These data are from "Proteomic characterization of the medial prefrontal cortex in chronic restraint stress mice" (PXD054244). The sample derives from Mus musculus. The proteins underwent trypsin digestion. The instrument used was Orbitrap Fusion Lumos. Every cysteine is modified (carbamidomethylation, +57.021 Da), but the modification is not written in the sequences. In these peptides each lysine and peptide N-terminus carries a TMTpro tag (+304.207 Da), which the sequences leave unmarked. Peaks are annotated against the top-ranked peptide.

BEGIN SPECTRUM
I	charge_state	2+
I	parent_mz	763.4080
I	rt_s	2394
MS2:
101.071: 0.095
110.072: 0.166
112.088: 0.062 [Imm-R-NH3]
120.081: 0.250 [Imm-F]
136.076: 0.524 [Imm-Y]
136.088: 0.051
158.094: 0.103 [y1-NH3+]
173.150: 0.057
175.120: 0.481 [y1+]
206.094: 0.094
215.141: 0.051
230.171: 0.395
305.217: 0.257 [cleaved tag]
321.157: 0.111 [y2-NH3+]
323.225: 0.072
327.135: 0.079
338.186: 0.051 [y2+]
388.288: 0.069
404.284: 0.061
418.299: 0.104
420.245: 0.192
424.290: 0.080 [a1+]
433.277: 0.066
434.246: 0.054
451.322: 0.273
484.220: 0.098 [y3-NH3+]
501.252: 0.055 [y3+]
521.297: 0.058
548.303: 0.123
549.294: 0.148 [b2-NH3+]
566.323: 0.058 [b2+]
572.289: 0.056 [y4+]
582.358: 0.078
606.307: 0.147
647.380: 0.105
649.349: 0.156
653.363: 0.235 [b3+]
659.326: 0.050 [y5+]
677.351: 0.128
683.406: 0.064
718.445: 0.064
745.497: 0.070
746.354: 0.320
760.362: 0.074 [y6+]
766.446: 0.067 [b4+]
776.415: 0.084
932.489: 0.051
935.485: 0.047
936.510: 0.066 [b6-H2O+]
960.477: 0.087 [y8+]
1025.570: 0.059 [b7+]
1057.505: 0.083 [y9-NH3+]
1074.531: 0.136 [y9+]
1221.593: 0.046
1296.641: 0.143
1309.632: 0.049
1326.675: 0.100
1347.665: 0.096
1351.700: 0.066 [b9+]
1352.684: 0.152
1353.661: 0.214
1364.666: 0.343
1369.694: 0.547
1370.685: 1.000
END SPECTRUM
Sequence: FNSITSAYYR (almost certain, 99%)
Mods: only the fixed ones | Elemental formula: C64[13C]7H105N15[15N]2O20 | Calculated monoisotopic mass: 1524.7897 Da | Share of listed intensity explained: 35% | Species: Mus musculus | Residues the ladder does not order: none